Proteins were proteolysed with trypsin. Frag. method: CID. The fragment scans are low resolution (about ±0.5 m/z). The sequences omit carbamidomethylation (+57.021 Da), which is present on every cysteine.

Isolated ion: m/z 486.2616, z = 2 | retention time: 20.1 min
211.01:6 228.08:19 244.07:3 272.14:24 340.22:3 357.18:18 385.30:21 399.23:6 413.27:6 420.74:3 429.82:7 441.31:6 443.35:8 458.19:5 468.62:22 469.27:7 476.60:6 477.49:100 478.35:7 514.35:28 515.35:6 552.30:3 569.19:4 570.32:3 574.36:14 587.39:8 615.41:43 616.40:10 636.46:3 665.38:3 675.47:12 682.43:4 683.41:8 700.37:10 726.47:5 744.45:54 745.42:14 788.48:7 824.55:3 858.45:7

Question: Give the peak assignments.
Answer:
* 272.14 = y(2)+ +PR
* 385.30 = y(3)+ +L
* 514.35 = y(4)+ +E
* 615.41 = y(5)+ +T
* 744.45 = y(6)+ +E
* 858.45 = y(7)+ +N
* 429.82 = y(7)++
* 228.08 = b(2)+ +LN
* 357.18 = b(3)+ +E
* 458.19 = b(4)+ +T
* 587.39 = b(5)+ +E
* 700.37 = b(6)+ +L
* 726.47 = y(6)-H2O+
* 340.22 = b(3)-NH3+
* 441.31 = b(4)-NH3+
* 569.19 = b(5)-H2O+
* 682.43 = b(6)-H2O+
* 683.41 = b(6)-NH3+
* 477.49 = prec-H2O++
* 515.35 = y(4)+ isotope
* 616.40 = y(5)+ isotope
* 745.42 = y(6)+ isotope

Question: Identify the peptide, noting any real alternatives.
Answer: LNETELPR
How sure: confident, 99%
Other possibilities: n/a

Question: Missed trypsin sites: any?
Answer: There are none.